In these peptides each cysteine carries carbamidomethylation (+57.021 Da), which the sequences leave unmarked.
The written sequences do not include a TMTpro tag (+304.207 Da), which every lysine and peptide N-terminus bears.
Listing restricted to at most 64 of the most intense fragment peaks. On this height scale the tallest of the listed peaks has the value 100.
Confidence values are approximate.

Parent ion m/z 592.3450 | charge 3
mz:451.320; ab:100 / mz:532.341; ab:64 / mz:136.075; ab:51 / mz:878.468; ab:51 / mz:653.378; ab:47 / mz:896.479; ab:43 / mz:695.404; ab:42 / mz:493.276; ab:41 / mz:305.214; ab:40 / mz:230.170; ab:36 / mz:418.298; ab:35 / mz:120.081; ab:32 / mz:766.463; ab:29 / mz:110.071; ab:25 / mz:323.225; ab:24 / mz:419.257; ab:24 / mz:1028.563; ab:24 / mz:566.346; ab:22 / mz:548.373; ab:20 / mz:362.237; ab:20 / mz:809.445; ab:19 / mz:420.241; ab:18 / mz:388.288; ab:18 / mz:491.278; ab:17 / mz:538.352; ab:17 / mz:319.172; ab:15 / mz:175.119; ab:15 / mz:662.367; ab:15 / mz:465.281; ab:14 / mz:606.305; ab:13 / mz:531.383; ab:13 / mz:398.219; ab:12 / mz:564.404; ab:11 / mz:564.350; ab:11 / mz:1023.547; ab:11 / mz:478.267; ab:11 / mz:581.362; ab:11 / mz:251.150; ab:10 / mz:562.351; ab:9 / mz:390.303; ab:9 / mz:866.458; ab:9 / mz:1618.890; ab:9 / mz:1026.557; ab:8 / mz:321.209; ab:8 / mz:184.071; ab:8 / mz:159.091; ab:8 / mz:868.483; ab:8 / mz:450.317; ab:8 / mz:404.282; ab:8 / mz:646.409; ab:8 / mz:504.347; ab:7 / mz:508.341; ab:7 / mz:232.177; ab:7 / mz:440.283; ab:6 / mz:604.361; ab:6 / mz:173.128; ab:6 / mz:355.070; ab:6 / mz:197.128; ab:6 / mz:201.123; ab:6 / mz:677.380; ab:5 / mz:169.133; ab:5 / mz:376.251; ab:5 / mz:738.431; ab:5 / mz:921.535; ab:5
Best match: NLYNSILSDK (high, 99%)
Backbone bonds with an ion: 9 of 9
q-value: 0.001
Taxon: Mus musculus
Precursor neutral mass: 1774.013 Da
Fragment matches: 451.320 is y1 | 532.341 is b2 | 136.075 is Y immonium | 878.468 is b5-H2O | 653.378 is y3 | 896.479 is b5 | 695.404 is b3 | 305.214 is whole tag | 766.463 is y4 | 419.257 is b1 | 566.346 is y2 | 809.445 is b4 | 868.483 is a5 | 504.347 is a2 | 173.128 is internal-SI-CO | 201.123 is internal-SI

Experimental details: The sample was sourced from Mus musculus. Sample details: material: chondrocytes; extract: total protein (unenriched); fraction: 01. Digestion was done with trypsin. Data acquired on Orbitrap Fusion Lumos.